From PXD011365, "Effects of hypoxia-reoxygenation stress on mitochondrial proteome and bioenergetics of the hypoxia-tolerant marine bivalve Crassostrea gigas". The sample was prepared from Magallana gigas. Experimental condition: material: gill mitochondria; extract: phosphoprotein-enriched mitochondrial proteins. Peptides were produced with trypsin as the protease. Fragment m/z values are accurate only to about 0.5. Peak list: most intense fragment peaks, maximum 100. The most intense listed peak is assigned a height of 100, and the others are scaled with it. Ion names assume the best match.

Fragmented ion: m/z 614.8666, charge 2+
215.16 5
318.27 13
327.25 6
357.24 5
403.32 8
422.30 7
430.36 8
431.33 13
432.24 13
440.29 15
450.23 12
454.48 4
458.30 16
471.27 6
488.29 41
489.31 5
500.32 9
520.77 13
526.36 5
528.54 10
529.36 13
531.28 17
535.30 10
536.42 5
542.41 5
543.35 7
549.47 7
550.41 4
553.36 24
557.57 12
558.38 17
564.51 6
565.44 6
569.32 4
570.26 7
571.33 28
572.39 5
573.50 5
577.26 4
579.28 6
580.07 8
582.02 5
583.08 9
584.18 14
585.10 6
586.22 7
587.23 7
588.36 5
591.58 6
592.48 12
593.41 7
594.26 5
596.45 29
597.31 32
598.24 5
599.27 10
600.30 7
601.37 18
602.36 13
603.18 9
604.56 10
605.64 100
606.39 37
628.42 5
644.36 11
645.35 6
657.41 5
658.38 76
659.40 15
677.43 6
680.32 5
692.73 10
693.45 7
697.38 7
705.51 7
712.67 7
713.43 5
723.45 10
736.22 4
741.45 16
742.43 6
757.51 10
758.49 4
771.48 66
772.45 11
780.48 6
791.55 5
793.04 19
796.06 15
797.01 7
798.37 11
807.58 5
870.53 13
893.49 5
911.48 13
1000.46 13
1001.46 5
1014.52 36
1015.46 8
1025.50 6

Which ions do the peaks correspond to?
b2 215.16, y3 318.27, a5 430.36, y4 431.33, b5-H2O 440.29, b5 458.30, y5-NH3 471.27, y5 488.29, y5 iso1 489.31, a6 543.35, b6-H2O 553.36, y12++ 558.38, b6 571.33, b6 iso1 572.39, y6 601.37, prec-H2O++ 605.64, b7 628.42, y7 658.38, y7 iso1 659.40, b8-H2O 723.45, b8 741.45, b8 iso1 742.43, y8 771.48, y8 iso1 772.45, b9-H2O 780.48, b9 798.37, y9 870.53, b10-H2O 893.49, b10 911.48, y11 1014.52, y11 iso1 1015.46

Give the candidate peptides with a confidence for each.
ITGSVLGLGINGK
Assignment confidence: 99%

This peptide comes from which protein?
non-specific serine/threonine protein kinase (A0A8W8LS04), residues 40 to 52; the same sequence is also encoded elsewhere (other genes: 1).

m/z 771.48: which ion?
The peak at m/z 771.48 is y8: the last 8 residues (LGLGINGK), charge 1+.

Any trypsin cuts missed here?
Missed sites: 0.

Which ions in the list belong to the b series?
b2, b5, b6, b7, b8, b9 and b10.